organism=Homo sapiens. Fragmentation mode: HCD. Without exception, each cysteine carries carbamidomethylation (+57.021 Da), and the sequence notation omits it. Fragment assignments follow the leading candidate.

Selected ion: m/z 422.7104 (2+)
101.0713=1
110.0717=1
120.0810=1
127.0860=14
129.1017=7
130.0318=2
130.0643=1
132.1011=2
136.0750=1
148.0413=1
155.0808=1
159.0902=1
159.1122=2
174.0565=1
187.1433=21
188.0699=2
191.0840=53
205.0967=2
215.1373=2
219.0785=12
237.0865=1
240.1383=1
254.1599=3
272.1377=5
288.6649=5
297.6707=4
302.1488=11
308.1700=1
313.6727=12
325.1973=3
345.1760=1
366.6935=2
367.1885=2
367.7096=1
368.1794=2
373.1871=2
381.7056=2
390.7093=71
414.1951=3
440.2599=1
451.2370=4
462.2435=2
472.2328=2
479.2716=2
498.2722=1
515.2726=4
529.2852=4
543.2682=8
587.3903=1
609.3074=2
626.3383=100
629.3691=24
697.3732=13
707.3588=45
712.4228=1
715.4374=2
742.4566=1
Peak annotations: {"626.3383": "y5", "390.7093": "prec-CH4SO^2", "191.0840": "a2", "697.3732": "y6", "219.0785": "b2", "313.6727": "y5^2", "302.1488": "y2", "543.2682": "b5", "272.1377": "b5^2", "529.2852": "y4", "515.2726": "a5", "254.1599": "int PR", "414.1951": "prec-NH3^2", "325.1973": "int APR", "609.3074": "y5-NH3", "479.2716": "b5-CH4SO", "373.1871": "y3", "472.2328": "b4", "205.0967": "y1", "155.0808": "b2-CH4SO", "159.0902": "imm. W"}
Best match: M[Oxidation]APRAPW
Match probability: 0.99
Runners-up: none close
PTMs: oxidation on M1; Precursor error: +0.1 ppm; Backbone bonds with an ion: 6 of 6